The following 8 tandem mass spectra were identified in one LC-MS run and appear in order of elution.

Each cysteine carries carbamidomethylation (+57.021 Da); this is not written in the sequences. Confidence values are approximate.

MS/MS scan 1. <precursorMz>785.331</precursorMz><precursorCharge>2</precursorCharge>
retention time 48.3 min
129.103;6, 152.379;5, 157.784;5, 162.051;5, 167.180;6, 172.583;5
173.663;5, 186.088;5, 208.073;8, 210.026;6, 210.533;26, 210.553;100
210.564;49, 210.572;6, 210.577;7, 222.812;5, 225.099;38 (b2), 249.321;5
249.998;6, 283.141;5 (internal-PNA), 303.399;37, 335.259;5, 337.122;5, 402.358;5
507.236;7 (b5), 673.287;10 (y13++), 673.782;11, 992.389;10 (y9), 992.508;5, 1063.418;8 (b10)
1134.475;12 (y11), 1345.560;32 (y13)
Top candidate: SHPNAACMGHSMGGR (0.90)
Share of listed intensity explained: 27%
Backbone bonds with an ion: 5 of 14

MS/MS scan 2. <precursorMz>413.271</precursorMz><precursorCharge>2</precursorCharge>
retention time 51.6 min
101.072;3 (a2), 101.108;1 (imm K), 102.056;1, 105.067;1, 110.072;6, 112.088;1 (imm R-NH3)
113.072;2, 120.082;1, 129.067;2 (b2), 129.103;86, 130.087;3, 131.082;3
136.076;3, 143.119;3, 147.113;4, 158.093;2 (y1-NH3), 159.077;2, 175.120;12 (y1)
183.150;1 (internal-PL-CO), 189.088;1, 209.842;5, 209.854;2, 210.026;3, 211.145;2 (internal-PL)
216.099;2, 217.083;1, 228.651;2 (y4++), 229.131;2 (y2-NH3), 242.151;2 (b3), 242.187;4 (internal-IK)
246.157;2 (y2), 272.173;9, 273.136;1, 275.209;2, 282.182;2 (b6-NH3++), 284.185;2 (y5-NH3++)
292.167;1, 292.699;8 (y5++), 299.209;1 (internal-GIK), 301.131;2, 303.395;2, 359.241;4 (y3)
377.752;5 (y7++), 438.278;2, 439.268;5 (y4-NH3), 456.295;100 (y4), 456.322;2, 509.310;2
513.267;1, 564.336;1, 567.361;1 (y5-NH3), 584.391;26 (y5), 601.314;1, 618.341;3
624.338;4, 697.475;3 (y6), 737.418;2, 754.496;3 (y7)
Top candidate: AGIKPLAR (0.99)
Share of listed intensity explained: 54%
Backbone bonds with an ion: 7 of 7

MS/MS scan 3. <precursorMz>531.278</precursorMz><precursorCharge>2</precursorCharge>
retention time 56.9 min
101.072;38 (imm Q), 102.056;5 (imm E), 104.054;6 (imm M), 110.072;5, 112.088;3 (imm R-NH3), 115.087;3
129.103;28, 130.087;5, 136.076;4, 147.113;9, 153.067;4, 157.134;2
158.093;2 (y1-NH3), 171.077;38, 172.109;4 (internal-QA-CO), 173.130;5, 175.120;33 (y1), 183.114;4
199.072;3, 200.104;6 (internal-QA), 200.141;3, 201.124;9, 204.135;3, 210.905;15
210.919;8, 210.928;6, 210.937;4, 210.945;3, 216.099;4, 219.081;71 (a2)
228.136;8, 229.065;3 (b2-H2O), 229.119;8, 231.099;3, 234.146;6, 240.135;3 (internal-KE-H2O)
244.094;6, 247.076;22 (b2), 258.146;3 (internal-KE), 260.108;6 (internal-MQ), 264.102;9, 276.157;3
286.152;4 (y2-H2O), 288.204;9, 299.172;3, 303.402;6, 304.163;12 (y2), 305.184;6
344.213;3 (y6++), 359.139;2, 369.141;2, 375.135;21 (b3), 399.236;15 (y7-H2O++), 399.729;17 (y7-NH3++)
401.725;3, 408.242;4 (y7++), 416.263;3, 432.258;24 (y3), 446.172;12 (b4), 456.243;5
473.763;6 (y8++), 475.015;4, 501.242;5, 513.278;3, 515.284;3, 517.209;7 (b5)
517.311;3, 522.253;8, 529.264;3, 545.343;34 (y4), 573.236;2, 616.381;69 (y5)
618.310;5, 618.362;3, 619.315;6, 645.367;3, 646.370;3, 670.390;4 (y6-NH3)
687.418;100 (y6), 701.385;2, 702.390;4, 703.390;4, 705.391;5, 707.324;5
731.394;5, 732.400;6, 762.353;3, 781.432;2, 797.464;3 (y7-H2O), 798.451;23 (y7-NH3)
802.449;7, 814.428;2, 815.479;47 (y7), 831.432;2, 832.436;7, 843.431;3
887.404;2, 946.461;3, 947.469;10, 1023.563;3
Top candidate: DMQAAIKER (0.99)
Share of listed intensity explained: 62%
Backbone bonds with an ion: 8 of 8

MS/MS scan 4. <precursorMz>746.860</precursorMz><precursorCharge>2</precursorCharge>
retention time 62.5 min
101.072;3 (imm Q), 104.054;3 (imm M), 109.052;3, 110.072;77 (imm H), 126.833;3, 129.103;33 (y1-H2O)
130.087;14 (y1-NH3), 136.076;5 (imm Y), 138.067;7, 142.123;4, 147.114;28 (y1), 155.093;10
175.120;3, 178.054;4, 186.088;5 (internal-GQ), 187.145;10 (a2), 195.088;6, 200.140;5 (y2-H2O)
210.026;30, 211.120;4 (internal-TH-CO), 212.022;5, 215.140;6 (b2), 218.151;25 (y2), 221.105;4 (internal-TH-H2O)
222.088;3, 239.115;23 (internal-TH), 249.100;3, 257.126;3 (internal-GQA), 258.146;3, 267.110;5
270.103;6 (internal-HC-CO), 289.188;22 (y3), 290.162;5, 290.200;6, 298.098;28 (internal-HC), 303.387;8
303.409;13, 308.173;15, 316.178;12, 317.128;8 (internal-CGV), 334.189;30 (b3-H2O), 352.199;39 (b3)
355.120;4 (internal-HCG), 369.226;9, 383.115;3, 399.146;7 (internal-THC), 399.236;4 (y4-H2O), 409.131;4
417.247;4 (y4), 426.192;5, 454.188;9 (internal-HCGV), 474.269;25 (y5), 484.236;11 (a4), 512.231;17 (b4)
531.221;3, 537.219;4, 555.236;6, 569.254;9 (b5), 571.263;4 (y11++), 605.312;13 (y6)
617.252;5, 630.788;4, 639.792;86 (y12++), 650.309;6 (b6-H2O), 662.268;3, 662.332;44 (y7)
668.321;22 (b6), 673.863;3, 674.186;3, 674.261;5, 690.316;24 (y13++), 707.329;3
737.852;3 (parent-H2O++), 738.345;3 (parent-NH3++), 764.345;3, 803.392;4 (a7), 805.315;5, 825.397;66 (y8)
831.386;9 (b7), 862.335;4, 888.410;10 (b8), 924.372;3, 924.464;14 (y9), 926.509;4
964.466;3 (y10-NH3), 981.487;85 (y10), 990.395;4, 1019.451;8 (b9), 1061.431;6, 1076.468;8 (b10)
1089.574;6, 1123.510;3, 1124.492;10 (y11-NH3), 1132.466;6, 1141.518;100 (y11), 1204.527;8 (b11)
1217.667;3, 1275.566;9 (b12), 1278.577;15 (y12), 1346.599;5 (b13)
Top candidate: ITHCGVYGMGQAAK (0.99)
Share of listed intensity explained: 80%
Backbone bonds with an ion: 13 of 13

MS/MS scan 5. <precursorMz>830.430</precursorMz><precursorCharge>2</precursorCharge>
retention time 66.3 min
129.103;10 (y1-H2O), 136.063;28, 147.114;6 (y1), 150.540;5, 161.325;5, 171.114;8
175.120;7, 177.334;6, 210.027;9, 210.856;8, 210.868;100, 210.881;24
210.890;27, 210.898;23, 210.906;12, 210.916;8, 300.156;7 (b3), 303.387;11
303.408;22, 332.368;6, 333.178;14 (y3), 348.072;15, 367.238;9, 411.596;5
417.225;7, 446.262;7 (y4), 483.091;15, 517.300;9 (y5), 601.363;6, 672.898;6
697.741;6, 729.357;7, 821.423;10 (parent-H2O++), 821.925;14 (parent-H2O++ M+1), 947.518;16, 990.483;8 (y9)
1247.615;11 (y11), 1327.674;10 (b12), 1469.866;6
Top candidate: ELGIEKDDKDAIGEK (0.99)
Share of listed intensity explained: 21%
Backbone bonds with an ion: 7 of 14

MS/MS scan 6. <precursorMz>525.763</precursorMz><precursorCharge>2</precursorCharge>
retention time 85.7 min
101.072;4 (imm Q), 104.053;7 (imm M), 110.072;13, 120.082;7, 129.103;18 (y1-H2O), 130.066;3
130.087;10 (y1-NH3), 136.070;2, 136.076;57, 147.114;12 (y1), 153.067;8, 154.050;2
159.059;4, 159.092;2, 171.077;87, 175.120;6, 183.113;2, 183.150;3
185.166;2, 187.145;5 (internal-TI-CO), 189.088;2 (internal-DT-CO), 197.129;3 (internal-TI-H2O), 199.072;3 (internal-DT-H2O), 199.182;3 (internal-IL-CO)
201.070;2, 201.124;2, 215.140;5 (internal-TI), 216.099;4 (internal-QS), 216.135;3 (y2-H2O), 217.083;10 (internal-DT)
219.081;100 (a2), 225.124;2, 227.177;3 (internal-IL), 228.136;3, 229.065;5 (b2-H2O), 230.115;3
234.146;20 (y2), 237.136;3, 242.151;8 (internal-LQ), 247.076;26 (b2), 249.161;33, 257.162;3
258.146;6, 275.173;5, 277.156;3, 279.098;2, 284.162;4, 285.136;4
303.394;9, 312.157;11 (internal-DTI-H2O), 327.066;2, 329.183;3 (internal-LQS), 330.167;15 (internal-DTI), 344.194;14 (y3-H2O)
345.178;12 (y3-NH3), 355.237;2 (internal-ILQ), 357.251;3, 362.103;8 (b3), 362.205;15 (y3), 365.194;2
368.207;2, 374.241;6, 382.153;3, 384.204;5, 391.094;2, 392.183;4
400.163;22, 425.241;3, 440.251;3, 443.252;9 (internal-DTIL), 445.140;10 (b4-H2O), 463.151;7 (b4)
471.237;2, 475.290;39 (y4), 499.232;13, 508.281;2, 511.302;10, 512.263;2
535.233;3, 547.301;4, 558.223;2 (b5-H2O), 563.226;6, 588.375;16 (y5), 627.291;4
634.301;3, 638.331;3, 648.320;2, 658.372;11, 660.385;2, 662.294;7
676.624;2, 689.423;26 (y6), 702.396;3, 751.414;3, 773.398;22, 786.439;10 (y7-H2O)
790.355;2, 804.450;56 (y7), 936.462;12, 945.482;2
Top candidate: DMDTILQSK (0.99)
Share of listed intensity explained: 53%
Backbone bonds with an ion: 7 of 8

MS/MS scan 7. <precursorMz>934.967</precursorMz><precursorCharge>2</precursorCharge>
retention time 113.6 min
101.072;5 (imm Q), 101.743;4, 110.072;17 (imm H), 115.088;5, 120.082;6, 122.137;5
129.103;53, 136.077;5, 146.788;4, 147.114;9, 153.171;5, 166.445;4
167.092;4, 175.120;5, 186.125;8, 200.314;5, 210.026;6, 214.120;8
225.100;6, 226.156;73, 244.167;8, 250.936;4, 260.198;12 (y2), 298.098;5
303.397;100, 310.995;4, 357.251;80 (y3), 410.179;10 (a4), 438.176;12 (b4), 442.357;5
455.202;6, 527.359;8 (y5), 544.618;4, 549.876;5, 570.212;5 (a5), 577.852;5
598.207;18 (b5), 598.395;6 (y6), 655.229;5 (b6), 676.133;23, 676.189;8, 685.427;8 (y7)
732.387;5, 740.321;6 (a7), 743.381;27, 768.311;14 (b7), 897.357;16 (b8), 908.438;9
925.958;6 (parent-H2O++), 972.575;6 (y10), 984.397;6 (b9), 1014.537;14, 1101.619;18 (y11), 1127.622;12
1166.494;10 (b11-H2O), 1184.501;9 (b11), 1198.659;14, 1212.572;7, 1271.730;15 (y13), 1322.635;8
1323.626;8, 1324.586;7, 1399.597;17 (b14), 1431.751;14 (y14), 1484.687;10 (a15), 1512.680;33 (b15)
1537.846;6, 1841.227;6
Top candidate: GQDHCGIESSISAGLPKL (0.99)
Share of listed intensity explained: 42%
Backbone bonds with an ion: 12 of 17

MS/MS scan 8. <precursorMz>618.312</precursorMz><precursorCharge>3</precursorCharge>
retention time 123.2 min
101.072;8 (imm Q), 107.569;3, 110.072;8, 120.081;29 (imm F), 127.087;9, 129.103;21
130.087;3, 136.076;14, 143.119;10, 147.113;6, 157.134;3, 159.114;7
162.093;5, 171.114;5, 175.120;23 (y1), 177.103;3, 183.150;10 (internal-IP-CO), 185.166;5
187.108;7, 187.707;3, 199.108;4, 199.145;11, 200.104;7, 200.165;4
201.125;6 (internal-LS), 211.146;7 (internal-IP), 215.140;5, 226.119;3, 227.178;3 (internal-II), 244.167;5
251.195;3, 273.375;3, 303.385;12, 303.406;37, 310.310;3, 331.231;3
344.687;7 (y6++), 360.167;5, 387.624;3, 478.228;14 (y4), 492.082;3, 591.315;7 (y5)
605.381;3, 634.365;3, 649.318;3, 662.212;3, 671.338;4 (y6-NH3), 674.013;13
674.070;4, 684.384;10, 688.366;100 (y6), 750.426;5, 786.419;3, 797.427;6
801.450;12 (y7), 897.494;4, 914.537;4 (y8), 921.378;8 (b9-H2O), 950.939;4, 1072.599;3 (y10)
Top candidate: AMQDSFTSAIIPLSTDR (0.90)
Share of listed intensity explained: 46%
Backbone bonds with an ion: 7 of 16

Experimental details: The material is from Drosophila melanogaster. Digestion enzyme: trypsin. Precursors were fragmented using HCD.